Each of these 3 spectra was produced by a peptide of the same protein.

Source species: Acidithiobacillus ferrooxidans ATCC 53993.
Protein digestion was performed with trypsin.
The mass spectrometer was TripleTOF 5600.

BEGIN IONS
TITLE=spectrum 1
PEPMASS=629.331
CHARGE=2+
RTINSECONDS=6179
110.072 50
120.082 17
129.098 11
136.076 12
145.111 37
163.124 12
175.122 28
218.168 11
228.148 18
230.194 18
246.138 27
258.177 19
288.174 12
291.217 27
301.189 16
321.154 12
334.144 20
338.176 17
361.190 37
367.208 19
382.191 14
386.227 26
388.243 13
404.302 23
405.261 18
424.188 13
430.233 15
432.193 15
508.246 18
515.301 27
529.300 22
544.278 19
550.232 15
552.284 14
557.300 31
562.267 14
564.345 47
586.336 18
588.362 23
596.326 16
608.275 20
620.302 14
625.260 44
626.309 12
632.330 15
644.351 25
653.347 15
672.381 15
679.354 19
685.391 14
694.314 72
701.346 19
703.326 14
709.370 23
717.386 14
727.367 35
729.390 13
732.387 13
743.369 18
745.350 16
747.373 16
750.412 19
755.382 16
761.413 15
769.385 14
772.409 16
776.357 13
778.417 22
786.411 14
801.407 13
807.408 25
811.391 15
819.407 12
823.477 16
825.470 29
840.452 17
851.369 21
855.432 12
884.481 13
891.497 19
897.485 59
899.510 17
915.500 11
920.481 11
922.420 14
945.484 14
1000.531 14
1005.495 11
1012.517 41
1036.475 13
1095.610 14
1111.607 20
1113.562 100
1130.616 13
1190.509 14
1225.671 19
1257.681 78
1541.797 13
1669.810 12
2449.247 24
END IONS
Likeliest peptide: [+144.1021]-TDFADLIYR, 0.99
Fragment matches:
ion	m/z
y2	338.176
y4	564.345
y6	750.412
y7	897.485
y8	1012.517
b2	361.190
b3	508.246
b5	694.314
b6	807.408
b7	920.481
y2-17	321.154
F immonium	120.082
Y immonium	136.076

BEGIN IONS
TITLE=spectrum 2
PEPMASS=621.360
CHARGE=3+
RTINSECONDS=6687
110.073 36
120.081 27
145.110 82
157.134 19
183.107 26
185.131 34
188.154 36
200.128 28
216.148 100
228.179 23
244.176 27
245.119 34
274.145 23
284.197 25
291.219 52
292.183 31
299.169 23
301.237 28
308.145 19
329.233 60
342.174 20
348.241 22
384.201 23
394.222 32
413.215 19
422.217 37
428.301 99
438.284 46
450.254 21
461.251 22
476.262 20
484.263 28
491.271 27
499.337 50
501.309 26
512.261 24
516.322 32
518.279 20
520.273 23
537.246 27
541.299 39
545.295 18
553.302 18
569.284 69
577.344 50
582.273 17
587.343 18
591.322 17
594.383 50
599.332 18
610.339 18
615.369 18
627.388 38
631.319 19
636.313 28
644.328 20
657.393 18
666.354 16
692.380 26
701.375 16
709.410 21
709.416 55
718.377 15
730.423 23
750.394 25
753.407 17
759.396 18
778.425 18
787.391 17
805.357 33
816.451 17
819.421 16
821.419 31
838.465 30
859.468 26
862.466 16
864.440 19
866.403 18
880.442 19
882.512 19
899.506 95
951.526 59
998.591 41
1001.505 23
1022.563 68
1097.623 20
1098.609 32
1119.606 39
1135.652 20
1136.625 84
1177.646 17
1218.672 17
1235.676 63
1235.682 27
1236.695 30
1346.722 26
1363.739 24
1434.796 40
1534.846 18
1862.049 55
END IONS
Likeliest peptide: [+144.1021]-AIVAQVNALEDRFK[+144.1021], 0.99
Fragment matches:
ion	m/z
y1	291.219
y2	438.284
y3	594.383
y4	709.410
y5	838.465
y6	951.526
y7	1022.563
y8	1136.625
y9	1235.682
y10	1363.739
y11	1434.796
b1	216.148
b2	329.233
b3	428.301
b4	499.337
b5	627.388
y4-17	692.380
y5-17	821.419
y8-17	1119.606
y9-17	1218.672
y10-17	1346.722
b10-18	1135.652
a1	188.154
a2	301.237
parent-18(3+)	615.369
internal IVA	284.197
internal AQVN	413.215
F immonium	120.081
cleaved tag	145.110
y9 isotope	1236.695

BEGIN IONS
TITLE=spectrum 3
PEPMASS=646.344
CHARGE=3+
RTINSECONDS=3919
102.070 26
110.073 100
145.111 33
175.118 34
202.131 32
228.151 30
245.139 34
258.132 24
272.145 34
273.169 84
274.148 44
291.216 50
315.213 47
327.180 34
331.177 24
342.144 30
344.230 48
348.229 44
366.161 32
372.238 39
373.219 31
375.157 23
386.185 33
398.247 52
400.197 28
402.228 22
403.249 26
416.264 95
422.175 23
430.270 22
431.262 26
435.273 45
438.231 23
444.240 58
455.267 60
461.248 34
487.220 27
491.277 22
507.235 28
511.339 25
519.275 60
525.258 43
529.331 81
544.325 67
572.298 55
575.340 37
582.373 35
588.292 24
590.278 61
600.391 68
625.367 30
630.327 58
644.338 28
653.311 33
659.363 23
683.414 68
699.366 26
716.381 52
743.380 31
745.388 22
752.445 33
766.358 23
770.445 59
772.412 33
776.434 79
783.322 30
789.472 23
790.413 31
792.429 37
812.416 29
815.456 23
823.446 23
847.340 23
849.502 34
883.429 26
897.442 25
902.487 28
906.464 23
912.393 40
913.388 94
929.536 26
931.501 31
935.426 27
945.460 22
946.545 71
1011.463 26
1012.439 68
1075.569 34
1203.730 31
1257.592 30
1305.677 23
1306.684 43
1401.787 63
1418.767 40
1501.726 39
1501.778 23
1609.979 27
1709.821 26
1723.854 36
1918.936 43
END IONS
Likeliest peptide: [+144.1021]-QVM[+15.9949]LTEEGIEK[+144.1021]AER, 0.99
Fragment matches:
ion	m/z
y1	175.118
y5	776.434
y7	946.545
y8	1075.569
y10	1305.677
y11	1418.767
b1	273.169
b2	372.238
b3	519.275
y7-17	929.536
y10-18(2+)	644.338
b5-17	716.381
a3	491.277
cleaved tag	145.111

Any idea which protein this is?
Protein translocase subunit SecA (secA, B5ELD9).

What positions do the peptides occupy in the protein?
AIVAQVNALEDRFK (23-36), QVMLTEEGIEKAER (260-273), TDFADLIYR (409-417).

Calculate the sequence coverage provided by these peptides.
Together they cover 37 out of 914 residues (4%).